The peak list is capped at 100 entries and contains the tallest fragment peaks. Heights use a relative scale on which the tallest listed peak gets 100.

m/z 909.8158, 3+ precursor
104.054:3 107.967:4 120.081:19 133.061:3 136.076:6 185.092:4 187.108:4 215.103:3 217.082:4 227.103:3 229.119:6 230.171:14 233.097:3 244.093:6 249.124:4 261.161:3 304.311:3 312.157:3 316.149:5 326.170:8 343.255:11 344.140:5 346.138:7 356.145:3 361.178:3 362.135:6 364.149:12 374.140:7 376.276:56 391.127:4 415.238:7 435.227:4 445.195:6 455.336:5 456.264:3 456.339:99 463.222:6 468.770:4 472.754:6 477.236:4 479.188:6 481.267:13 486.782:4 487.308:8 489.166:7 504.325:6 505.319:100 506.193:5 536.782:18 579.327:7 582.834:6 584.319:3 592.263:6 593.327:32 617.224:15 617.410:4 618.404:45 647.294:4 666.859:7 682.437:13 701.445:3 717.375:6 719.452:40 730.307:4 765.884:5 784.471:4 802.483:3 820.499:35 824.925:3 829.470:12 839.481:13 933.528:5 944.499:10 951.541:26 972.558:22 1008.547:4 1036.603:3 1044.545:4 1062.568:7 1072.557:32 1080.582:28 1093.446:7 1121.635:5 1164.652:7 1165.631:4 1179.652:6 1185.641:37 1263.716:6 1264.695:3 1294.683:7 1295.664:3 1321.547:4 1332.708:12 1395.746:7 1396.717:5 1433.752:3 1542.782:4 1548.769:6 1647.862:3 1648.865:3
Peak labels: 104.054 M immonium; 120.081 F immonium; 187.108 internal-DV-CO; 215.103 internal-DV; 217.082 internal-TD; 227.103 internal-PE; 229.119 internal-VE; 230.171 tag ion; 233.097 internal-MT; 244.093 internal-DQ; 249.124 internal-FT; 261.161 internal-IF; 316.149 internal-TDV; 343.255 b1; 346.138 internal-FTD-H2O; 364.149 internal-FTD; 374.140 internal-PEM(ox); 376.276 y1; 391.127 internal-M(ox)DQ; 445.195 internal-TDVE; 456.339 b2; 463.222 internal-FTDV; 477.236 internal-IFTD; 487.308 y2-H2O; 489.166 internal-PEM(ox)D; 505.319 y2; 617.224 internal-PEM(ox)DQ; 618.404 y3; 682.437 b4; 701.445 y4-H2O; 719.452 y4; 730.307 internal-PEM(ox)DQI; 802.483 y5-H2O; 820.499 y5; 829.470 b5; 933.528 y6-H2O; 944.499 b6; 951.541 y6; 1062.568 y7-H2O; 1072.557 b7; 1080.582 y7; 1121.635 b8-CH4SO; 1179.652 y8; 1185.641 b8; 1294.683 y9; 1332.708 b9; 1433.752 b10; 1542.782 y11; 1647.862 b12; 1648.865 b12 isotope
Possible identities: {"(tmt)-LIPEM(ox)DQIFTDVEMTTLEK(tmt)": 0.99}
Mods: a TMT 6/10/11-plex tag on the N-terminus, oxidation on M5 and a TMT 6/10/11-plex tag on K19; Molecular formula: C115[13C]8H201N23[15N]2O39S2; Calculated mass: 2726.4164 Da; Explained intensity: 71%; Bonds covered: 17 of 18; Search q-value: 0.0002; Protein match: Hypoxia up-regulated protein 1 (Hyou1, Q63617); Residues the ladder does not order: P3-E4
Probable co-eluting peptide: (tmt)-LGPGGLDPVEVYESLPEELQK(tmt) [z=3] - 839.481 b7; 972.558 y6; 1164.652 b10; 1263.716 b11

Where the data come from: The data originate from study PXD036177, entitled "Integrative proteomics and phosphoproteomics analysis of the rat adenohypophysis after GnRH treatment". The specimen is from Rattus norvegicus. Conditions of this sample: material: adenohypophysis; multiplexed conditions: negative control and GnRH (gonadorelin) treated. Protein cleavage by trypsin. Fragmentation by HCD; spectra measured on Q Exactive HF.